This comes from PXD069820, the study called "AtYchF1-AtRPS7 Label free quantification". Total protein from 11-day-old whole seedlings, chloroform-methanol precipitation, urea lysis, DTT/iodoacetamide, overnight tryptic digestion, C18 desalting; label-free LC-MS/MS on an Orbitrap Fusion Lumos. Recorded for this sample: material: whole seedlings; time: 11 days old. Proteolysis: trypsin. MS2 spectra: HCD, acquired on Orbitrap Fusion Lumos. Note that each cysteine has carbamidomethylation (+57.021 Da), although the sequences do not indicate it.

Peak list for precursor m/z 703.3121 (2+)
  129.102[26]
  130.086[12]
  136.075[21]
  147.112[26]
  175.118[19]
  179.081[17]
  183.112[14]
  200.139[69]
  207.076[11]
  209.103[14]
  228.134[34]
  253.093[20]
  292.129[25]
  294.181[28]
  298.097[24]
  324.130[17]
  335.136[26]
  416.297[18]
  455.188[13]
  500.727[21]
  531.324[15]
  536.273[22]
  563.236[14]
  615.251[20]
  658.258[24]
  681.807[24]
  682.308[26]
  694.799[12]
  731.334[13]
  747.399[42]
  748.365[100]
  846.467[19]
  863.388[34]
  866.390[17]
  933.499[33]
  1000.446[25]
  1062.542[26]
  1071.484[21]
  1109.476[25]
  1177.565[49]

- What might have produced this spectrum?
  (+43.01)-YQAHDPDNQFK, 90%

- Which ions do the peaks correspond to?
  y1-H2O = 129.102; y1-NH3 = 130.086; imm Y = 136.075; y1 = 147.112; a1 = 179.081; b1 = 207.076; AH internal = 209.103; HD internal = 253.093; y2 = 294.181; AHD internal = 324.130; b2 = 335.136; PDNQ internal = 455.188; y8++ = 500.727; b5 = 658.258; p-NH3++ = 694.799; y6-NH3 = 731.334; y6 = 748.365; y7 = 863.388; y8 = 1000.446; y9 = 1071.484

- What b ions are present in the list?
  b1, b2 and b5.

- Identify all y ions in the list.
  y1, y2, y6, y7, y8 and y9.

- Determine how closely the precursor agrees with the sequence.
  The calculated m/z comes out at 703.3102, for an error of +2.7 ppm.